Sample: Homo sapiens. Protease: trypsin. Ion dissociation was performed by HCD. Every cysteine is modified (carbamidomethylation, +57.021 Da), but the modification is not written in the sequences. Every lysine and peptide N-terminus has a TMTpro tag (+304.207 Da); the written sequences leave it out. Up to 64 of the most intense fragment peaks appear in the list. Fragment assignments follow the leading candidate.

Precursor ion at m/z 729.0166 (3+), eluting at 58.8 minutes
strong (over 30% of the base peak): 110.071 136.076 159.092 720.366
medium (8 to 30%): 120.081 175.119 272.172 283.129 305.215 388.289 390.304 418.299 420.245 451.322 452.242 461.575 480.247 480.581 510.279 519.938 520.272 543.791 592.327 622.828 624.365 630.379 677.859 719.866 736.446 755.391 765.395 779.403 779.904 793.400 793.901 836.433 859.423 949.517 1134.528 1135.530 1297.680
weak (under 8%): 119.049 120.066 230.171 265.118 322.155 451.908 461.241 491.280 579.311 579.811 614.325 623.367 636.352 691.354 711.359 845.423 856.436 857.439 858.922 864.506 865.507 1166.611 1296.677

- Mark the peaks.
  imm. Y (136.076), imm. W (159.092), imm. H (110.071), b11 2+ isotope (720.366), b12 2+ isotope (793.901), b11 2+ (719.866), imm. F (120.081), b6 (949.517), b12 2+ (793.400), cleaved tag (305.215), b5 (836.433), b4 (765.395), b9 2+ (622.828), b13 2+ isotope (859.423), y2 (283.129), b7 2+ (543.791), b8 2+ isotope (579.811), b8 2+ (579.311), b3 (636.352), y1 (120.066), y2-H2O (265.118), b13 2+ (858.922), b10 2+ (691.354)

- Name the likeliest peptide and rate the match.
  1. TTEEALHASHGFMWYT (very high)
Probably mixed in: GETYTYDWQLITHPR [z=3] - y1 (175.119), y2 (272.172), b2 (491.280), y4 (510.279), b3 (592.327), y5 (623.367), y6 (736.446), b4 (755.391), b5 (856.436), y7 (864.506), b7 (1134.528)